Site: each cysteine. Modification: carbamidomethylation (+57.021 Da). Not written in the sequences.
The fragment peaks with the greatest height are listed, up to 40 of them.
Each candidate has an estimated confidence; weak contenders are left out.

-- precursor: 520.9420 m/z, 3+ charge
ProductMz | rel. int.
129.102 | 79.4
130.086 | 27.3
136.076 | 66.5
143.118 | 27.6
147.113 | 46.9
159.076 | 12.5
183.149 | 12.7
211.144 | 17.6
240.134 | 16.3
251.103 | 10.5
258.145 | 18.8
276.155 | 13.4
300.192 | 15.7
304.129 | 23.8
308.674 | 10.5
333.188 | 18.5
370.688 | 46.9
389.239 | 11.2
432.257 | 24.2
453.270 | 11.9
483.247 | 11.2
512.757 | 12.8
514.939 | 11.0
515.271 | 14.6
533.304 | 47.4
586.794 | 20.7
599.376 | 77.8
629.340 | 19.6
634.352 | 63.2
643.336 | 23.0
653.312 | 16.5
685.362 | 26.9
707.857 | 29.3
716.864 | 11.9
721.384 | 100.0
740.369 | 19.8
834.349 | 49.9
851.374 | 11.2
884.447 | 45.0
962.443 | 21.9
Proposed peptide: LK[+14.0157]ECCEKPLLEK
Reliability: 85%
Runners-up: -
Modified residues: methylation on K2 | Calculated mass: 1559.8051 Da | Error: -0.6 ppm | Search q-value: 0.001 | Taxon: Homo sapiens | Precursor neutral mass: 1559.804 Da | Residues the ladder does not order: E3-E6, P8-L9
Fragment annotation:
147.113  y1
276.155  y2
389.239  y3
599.376  y5
300.192  y5++
653.312  y10++
483.247  y11+++
834.349  b6
962.443  b7
586.794  b9++
643.336  b10++
707.857  b11++
129.102  y1-H2O
130.086  y1-NH3
258.145  y2-H2O
514.939  precursor-H2O+++
515.271  precursor-NH3+++
453.270  int. PLLE

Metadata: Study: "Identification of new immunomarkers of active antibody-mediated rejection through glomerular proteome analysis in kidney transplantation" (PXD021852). Material from Homo sapiens was analysed. The proteins underwent trypsin digestion. The instrument was Orbitrap Fusion Lumos.